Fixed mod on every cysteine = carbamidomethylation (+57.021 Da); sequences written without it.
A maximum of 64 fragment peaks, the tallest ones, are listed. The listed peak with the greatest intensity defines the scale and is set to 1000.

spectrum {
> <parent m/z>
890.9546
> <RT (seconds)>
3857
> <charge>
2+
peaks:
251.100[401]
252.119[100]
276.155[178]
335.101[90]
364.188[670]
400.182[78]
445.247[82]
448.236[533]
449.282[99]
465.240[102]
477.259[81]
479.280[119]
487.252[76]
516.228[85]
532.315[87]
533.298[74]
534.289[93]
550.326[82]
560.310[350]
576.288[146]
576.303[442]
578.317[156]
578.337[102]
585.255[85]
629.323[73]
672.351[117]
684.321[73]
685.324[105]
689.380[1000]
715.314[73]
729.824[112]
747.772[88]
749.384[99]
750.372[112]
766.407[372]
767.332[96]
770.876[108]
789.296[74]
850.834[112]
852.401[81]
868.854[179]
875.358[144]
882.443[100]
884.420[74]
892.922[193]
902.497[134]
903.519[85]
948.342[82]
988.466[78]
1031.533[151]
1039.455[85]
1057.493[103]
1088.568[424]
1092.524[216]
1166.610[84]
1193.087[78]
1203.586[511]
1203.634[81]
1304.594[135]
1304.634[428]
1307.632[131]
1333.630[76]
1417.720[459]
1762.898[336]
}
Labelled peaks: {"b2": 251.100, "y2": 276.155, "b3": 364.188, "int GENV": 400.182, "y4": 448.236, "a5": 550.326, "b5-H2O": 560.310, "y5": 576.303, "b5": 578.317, "y6-NH3": 672.351, "y6": 689.380, "b7": 750.372, "precursor-NH3(2+)": 882.443, "y8": 902.497, "y9": 1031.533, "y10": 1088.568, "b10": 1092.524, "y11": 1203.586, "y12": 1304.634, "y13": 1417.720}
Ranked matches:
1. SYILTDGENVIQTAEK: 99%
Explained intensity: 58% | Bonds covered: 11 of 15 | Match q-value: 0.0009 | From protein: Nucleotidyl transferase (Fjoh_0349, A5FN27) | Precursor neutral mass: 1779.895 Da | Specificity: one end was not made by the enzyme | Order taken from the database: S1-Y2, N9-V10, T13-A14, E15-K16

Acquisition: The biological source of the sample is Flavobacterium johnsoniae. Sample details: medium: CYE medium. The protease used was trypsin. Spectra were acquired on timsTOF Pro.